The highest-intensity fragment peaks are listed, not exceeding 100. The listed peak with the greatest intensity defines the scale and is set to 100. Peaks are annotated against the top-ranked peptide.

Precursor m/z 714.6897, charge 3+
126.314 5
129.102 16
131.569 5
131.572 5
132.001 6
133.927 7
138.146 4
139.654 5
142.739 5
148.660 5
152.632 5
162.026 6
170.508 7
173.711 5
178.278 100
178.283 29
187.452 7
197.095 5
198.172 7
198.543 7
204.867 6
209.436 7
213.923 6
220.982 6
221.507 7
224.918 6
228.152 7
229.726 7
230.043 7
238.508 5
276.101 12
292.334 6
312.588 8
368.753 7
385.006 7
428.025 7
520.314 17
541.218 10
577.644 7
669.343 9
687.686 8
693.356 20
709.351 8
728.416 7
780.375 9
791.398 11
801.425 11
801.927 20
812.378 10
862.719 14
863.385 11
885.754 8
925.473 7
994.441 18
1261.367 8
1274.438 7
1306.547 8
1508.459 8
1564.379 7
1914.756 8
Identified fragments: y4+ 520.314, y13++ 801.425, b2+ 276.101, b4+ 541.218, b8+ 994.441, y1-H2O+ 129.102, y15-NH3++ 925.473, p-CH4SO+++ 693.356
Ranking:
#1 M[Oxidation]QQHPDQLKLEEEPYLK (probable)
Mods: oxidation on M1
Monoisotopic mass: 2141.0463 Da
Precursor error: +0.5 ppm
Order taken from the database: M1-Q2, Q3-H4, P5-L8, K9-E13, P14-K17

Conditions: The sample analysed here came from Bacillus subtilis subsp. subtilis str. 168. Sample details: strain: 168; material: cells, soluble proteome; treatment: in-cell crosslinking with DSSO; extract: crosslinked peptides enriched by cation exchange and size exclusion chromatography. Protein cleavage by trypsin. Acquired on Orbitrap Fusion Lumos.